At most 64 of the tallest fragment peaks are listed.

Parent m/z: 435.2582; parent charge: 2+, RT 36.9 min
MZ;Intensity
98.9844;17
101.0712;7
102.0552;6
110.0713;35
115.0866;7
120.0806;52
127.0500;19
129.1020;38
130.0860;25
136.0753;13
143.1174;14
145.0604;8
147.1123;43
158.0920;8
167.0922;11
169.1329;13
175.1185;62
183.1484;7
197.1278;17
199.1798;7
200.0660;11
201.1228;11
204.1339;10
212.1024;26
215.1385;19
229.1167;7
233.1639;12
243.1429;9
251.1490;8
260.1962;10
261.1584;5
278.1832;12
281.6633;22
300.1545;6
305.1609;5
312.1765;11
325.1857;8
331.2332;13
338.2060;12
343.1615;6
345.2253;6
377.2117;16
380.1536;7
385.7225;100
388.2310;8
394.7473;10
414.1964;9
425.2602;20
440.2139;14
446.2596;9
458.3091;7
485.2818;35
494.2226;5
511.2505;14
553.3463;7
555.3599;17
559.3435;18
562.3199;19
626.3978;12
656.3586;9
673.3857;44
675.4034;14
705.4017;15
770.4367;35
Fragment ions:
* 147.1123 = y1+ +K
* 260.1962 = y2+ +L
* 331.2332 = y3+ +A
* 446.2596 = y4+ +D
* 559.3435 = y5+ +L
* 673.3857 = y6+ +N
* 770.4367 = y7+ +P
* 385.7225 = y7++
* 197.1278 = b2+ +VP
* 129.1020 = y1-H2O+
* 130.0860 = y1-NH3+
* 656.3586 = y6-NH3+
* 377.2117 = y7-NH3++
* 169.1329 = a2+
* 300.1545 = internal LDA
* 325.1857 = internal PNL
* 343.1615 = internal NLD
* 414.1964 = internal NLDA
* 440.2139 = internal PNLD
* 511.2505 = internal PNLDA
Possible peptides: {"VPNLDALK": "secure"}
Molecular formula: C39H68N10O12
Calculated monoisotopic mass: 868.5018 Da
Mass error: +0.0 ppm
Bond coverage: 7 of 7
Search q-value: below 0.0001
Organism: Phaeodactylum tricornutum
Measured neutral mass: 868.502 Da
Order taken from the database: none

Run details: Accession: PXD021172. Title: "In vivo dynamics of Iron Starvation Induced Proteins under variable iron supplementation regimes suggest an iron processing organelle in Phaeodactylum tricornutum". Sample origin: Phaeodactylum tricornutum. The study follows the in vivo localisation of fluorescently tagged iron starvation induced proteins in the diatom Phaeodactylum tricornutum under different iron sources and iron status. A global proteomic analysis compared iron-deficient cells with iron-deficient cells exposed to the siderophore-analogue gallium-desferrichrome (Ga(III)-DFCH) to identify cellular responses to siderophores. Experimental condition: material: cells. Protease for the digest: trypsin. The instrument in this experiment was Q Exactive Plus.